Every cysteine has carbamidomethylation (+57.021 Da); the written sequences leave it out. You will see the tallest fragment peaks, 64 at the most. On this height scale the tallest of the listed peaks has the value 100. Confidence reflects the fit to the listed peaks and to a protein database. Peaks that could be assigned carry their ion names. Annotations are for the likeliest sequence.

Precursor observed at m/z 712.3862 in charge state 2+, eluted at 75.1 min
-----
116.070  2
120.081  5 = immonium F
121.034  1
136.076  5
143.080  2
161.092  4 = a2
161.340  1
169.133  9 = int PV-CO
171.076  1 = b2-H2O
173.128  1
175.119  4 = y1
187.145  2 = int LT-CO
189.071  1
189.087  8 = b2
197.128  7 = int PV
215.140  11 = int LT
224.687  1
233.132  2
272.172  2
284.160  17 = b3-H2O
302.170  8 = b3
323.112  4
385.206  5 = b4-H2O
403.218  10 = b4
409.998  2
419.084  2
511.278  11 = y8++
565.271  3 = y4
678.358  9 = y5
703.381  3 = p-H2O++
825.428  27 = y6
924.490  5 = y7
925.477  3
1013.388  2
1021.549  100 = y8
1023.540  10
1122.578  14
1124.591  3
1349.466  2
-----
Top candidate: TSLTPVFINIM(diox)R (confidence 85%); another sequence or form (confidence 15%)
PTMs: dioxidation on M11
Formula: C63H106N16O19S
Calculated mass: 1422.7541 Da
Precursor mass error: +2.6 ppm
Explained intensity: 81%
Backbone bonds with an ion: 8 of 11
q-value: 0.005

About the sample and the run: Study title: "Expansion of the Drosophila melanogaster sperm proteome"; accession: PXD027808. Sample source (organism): Drosophila melanogaster. Sample conditions: strain: w1118; material: sperm from seminal vesicles; time: 7 days old; medium: cornmeal medium. Digest: trypsin. MS used: Q Exactive.